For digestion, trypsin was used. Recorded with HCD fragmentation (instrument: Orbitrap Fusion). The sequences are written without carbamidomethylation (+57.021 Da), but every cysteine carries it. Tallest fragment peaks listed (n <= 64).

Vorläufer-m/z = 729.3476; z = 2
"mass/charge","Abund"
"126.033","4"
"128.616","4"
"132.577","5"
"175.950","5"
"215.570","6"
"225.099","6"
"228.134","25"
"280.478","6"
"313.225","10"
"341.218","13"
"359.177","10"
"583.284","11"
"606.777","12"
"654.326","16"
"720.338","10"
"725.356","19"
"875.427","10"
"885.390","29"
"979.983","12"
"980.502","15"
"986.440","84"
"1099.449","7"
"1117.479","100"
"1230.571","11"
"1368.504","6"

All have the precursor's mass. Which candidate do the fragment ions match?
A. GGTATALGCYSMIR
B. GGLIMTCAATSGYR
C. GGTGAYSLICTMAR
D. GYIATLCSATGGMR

B: GGLIMTCAATSGYR. Matched ions (b and y): 0 for A, 9 for B, 0 for C and 0 for D.

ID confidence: 99%
Explained peaks:
228.134: b3
313.225: a4
341.218: b4
583.284: y5
606.777: y11-18(2+)
654.326: y6
720.338: precursor-18(2+)
725.356: y7
885.390: y8
986.440: y9
1117.479: y10
1230.571: y11